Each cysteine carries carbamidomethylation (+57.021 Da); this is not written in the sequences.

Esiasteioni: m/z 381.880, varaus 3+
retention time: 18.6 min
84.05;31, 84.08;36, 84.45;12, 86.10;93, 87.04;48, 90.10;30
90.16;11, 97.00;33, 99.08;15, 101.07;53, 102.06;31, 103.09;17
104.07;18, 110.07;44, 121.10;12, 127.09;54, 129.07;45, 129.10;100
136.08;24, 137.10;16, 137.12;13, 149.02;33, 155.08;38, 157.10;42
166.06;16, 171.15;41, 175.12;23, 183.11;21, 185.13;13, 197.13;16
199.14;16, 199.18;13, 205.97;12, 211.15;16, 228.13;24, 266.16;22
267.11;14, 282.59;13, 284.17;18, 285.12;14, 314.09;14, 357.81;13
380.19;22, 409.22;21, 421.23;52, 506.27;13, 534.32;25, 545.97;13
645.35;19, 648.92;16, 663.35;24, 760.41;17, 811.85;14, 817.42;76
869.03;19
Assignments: L/I immonium at 86.10 | a2 at 101.07 | y3 at 421.23 | b2 at 129.07 | H immonium at 110.07 | E immonium at 102.06 | E-H2O immonium at 84.05 | y4 at 534.32 | y5 at 663.35 | b3 at 228.13 | int. ELH at 380.19 | y2-H2O at 266.16 | y7^2+ at 409.22 | y5-H2O at 645.35 | y2 at 284.17 | y6 at 760.41 | y1-H2O at 137.12
Best hit: AGVVGPELHEK[Label:13C(6)15N(2)]
Conf.: 99%
Formula: C44[13C]6H82N12[15N]2O16 | Monoisotopic mass: 1142.6175 Da | Share of listed intensity explained: 37% | Bond coverage: 8 of 10 | From protein: Plectin (Plec, Q9QXS1) | Residues: 3559-3569 | Species: Mus musculus | Neutral mass: 1142.618 Da

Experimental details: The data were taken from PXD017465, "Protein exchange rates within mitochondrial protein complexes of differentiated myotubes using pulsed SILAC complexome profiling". Species of origin: Mus musculus. Sample conditions: strain: C2C12; material: differentiated myotubes, mitochondrial fraction; treatment: pulsed SILAC heavy arginine and lysine; time: 7 hours labelling. Digest: trypsin. Instrument: Q Exactive; fragmentation: HCD.